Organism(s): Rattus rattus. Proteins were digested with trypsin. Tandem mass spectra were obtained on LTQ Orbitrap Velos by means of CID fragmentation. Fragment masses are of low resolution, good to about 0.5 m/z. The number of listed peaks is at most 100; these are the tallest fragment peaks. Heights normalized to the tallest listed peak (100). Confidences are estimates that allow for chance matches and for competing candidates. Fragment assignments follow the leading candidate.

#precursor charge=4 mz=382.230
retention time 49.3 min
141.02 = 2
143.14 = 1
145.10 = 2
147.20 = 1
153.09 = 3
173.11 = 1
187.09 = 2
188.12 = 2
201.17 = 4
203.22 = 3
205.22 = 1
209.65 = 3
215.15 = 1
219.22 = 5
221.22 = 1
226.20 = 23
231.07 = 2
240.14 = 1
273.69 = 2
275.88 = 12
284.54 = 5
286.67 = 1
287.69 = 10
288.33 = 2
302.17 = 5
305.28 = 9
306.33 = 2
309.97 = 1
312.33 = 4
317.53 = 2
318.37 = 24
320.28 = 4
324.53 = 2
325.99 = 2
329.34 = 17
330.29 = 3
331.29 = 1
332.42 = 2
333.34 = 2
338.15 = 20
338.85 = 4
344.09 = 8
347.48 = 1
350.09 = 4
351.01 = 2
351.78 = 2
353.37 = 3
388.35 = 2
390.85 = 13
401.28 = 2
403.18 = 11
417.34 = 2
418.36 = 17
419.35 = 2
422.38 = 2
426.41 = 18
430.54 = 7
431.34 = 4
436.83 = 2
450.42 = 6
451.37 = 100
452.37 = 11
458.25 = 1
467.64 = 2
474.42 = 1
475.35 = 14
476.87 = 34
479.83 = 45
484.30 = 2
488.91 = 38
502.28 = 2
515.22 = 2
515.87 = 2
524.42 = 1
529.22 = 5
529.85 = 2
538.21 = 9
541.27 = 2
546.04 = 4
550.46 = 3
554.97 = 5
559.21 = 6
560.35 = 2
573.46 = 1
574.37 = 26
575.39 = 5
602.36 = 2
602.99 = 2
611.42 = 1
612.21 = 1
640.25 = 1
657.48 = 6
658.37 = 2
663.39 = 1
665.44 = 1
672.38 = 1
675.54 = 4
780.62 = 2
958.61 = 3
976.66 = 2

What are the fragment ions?
y1 +K[+304.2054] at 451.37, y1 2+ at 226.20, y2 +V at 550.46, y2 2+ at 275.88, y4 2+ +DD at 390.85, y5 2+ +A at 426.41, y6 2+ +T at 476.87, y8 2+ +GV at 554.97, b1 +[+304.2054]-L at 418.36, b2 +G at 475.35, b3 +V at 574.37, b3 2+ at 287.69, b4 +T at 675.54, b4 2+ at 338.15, b7 2+ +ADD at 488.91, b8 2+ +V at 538.21, b4-H2O at 657.48, b4-H2O 2+ at 329.34, b7-H2O 2+ at 479.83, b1 M+1 at 419.35, y1 M+1 at 452.37, b3 M+1 at 575.39, b4-H2O M+1 at 658.37

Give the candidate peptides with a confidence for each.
{"[+304.2054]-LGVTADDVK[+304.2054]": 0.99}

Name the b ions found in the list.
b1, b2, b3, b4, b7 and b8.

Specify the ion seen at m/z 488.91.
m/z 488.91, ion b7 2+, the first 7 residues (LGVTADD), charge 2+.